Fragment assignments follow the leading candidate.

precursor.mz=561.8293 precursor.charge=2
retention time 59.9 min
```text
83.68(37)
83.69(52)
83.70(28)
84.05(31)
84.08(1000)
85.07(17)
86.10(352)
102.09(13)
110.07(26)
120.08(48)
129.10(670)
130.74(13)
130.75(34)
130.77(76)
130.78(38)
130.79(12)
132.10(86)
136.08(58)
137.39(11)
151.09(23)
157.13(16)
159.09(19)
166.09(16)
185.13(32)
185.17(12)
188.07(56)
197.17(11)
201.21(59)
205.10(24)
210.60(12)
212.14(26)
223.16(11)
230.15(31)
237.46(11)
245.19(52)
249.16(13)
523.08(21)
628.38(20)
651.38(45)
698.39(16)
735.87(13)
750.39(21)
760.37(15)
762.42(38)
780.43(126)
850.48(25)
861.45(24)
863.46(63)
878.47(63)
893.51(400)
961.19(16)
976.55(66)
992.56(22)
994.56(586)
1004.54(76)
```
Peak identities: y1 +L (132.10); y2 +L (245.19); y5 +RSY (651.38); y6 +E (780.43); y7 +L (893.51); y8 +T (994.56); b2 +KT (230.15); b5 +LER (628.38); b7 +SY (878.47); y6-H2O (762.42); y8-H2O (976.55); b2-H2O (212.14); b6-NH3 (698.39); b7-NH3 (861.45); a7 (850.48); Imm-E-H2O (84.05); Imm-K-NH3 (84.08); Imm-L/I (86.10); Imm-Y (136.08)
Proposed peptide: KTLERSYLL
Estimated confidence: 0.99
Close rivals: nothing close
Modified residues: none; Formula: C51H87N13O15; Theoretical neutral mass: 1121.6445 Da; Mass error: -0.4 ppm; Bond coverage: 7 of 8; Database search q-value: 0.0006

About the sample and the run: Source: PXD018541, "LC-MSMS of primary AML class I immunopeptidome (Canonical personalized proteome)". The sample is from Homo sapiens. The sample: material: leukemic blasts; clinical group: acute myeloid leukemia; extract: MHC class I peptides. Measurement was carried out with no protease digestion. Instrument used: Q Exactive HF.